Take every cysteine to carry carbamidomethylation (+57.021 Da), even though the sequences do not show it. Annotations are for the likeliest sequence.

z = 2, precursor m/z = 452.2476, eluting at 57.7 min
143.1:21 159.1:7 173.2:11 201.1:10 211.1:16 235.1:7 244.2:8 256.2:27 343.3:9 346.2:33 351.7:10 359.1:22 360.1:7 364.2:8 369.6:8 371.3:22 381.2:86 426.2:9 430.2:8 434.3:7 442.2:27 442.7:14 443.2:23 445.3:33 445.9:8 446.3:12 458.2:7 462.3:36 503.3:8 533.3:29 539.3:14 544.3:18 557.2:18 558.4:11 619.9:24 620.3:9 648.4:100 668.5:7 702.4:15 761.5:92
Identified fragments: 462.3 = y4, 533.3 = y5, 648.4 = y6, 761.5 = y7, 381.2 = y7++, 143.1 = b2, 256.2 = b3, 371.3 = b4, 442.2 = b5, 539.3 = b6, 201.1 = y2-NH3, 668.5 = b7-H2O
Matches:
#1 AALDAPFAK [firm]
Formula: C42H66N10O12
Monoisotopic mass: 902.4862 Da
Error: -6.1 ppm
Intensity explained: 56%
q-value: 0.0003
From protein: Thioredoxin domain-containing protein (AB1Y20_009091, A0AB34K0E3)
Organism: Prymnesium parvum

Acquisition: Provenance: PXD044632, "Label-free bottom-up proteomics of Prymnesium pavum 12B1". Sample source (organism): Prymnesium parvum. Recorded for this sample: strain: 12B1; material: lyophilized cell pellet; extract: tryptic peptides (urea/SDS lysate). Enzyme: trypsin. Instrument: Orbitrap Fusion (fragmentation by CID). Expect fragment mass errors of up to 0.5 m/z.